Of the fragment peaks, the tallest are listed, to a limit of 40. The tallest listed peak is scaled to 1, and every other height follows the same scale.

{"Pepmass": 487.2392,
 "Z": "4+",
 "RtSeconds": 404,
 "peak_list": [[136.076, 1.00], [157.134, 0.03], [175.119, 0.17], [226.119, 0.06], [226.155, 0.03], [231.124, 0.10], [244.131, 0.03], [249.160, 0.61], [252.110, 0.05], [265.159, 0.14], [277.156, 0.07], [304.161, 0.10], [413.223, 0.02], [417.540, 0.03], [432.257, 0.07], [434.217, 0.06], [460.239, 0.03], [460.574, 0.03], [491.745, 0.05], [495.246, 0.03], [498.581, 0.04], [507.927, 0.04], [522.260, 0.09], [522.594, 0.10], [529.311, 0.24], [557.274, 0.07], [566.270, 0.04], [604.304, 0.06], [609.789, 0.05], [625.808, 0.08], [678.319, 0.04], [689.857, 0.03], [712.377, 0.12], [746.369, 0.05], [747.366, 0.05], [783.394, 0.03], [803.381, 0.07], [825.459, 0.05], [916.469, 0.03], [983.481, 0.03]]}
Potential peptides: {"YIADKHNM(+57.02)LGGC(+57.02)PKER": "55%", "YIADKH(+57.02)NMLGGC(+57.02)PKER": "15%"}
Localization is not certain.
Peak assignments for the first candidate:
- immonium Y, 136.076
- y1, 175.119
- internal PK, 226.155
- internal DK, 244.131
- a2, 249.160
- internal HN, 252.110
- y4++, 265.159
- b2, 277.156
- y2, 304.161
- y3, 432.257
- y12+++, 495.246
- y4, 529.311
- y14+++, 557.274
- y10++, 609.789
- y11++, 678.319
- y6, 746.369
- y7, 803.381
- y8, 916.469

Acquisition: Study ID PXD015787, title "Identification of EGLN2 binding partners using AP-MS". Material from Homo sapiens was analysed. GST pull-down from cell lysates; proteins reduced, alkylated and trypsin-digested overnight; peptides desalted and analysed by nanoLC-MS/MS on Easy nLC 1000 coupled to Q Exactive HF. Sample details: material: cell lysate GST pull-down; extract: GST affinity purification, tryptic peptides. Protease: trypsin. The fragmentation method was HCD.